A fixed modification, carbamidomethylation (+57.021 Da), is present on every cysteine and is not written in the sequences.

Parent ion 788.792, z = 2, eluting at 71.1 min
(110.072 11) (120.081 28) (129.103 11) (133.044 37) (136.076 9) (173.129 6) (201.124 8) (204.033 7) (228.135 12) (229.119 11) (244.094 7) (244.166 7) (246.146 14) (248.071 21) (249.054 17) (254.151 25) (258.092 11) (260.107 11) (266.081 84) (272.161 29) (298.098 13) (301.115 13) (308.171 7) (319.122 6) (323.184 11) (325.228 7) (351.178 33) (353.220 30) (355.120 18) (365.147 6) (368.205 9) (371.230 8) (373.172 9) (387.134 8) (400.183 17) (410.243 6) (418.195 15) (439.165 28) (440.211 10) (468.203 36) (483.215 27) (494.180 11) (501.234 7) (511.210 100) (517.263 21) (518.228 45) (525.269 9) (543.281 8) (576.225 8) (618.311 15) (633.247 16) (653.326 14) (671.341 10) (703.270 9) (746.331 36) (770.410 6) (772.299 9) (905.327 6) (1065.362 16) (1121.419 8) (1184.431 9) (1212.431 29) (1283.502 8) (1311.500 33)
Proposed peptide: DEGTYHSDCFVCS (prob. 85%); else none of these (prob. 15%)
Formula: C64H89N17O26S2; Explained intensity: 28%; Cleavages seen: 5 of 12; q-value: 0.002; Protein: LIM zinc-binding domain-containing protein (NEMVEDRAFT_v1g127058, A7SQ31); Position in protein: 65-77; Measured neutral mass: 1575.569 Da; Residues the ladder does not order: D1-H6, S7-D8, C12-S13
Interpreted peaks:
y2: 266.08
immonium C(cam): 133.04
b11: 1311.50
b10: 1212.43
immonium F: 120.08
y2-H2O: 248.07
b9: 1065.36
immonium H: 110.07
b7-H2O: 772.30
b6: 703.27
immonium Y: 136.08
a10: 1184.43
a11: 1283.50
b8: 905.33
y3: 365.15

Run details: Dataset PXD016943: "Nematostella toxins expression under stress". In terms of species, the sample is from Nematostella vectensis. Experimental condition: material: whole polyps (3 females pooled); strain: North Carolina population; treatment: control (20 °C, normal conditions). Digestion protease: trypsin. Which instrument and fragmentation? Q Exactive and HCD.